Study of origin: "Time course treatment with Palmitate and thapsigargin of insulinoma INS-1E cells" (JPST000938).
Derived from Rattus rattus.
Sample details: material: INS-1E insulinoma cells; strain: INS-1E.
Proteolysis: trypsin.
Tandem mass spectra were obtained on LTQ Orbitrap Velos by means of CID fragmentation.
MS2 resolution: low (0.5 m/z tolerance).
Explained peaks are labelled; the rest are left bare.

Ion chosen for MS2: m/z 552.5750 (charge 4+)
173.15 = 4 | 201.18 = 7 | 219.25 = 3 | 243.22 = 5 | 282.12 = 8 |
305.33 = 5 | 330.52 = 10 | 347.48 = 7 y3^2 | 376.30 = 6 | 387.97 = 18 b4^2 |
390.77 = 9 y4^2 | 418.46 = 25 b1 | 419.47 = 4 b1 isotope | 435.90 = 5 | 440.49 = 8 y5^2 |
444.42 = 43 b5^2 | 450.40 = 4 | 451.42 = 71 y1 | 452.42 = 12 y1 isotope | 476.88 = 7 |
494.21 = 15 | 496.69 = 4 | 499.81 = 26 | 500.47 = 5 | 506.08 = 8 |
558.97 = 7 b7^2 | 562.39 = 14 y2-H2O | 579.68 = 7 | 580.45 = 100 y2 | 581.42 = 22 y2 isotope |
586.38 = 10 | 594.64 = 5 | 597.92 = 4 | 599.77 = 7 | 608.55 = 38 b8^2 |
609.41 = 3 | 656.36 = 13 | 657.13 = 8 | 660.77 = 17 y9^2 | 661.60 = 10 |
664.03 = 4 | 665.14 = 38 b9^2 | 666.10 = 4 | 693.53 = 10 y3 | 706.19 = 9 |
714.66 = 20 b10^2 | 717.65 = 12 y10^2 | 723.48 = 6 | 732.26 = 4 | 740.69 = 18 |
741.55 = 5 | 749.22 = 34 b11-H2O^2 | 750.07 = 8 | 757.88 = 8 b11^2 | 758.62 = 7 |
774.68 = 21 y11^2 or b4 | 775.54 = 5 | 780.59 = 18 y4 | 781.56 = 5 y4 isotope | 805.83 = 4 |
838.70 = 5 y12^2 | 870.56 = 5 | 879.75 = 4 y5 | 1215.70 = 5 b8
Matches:
1) (itraq8)-LNQNLNDVLVSLEK(itraq8) (0.99)
Modified residues: an iTRAQ 8-plex tag on the N-terminus and an iTRAQ 8-plex tag on K14; Molecular formula: C83[13C]14H167N25[15N]2O30; Theoretical neutral mass: 2206.2783 Da; Bonds covered: 11 of 13; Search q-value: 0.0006; Protein match: Myc box-dependent-interacting protein 1 (Bin1, O08839); Residues: 259-272; Measured neutral mass: 2206.271 Da; Order not shown by the fragments: Q3-N4, N6-D7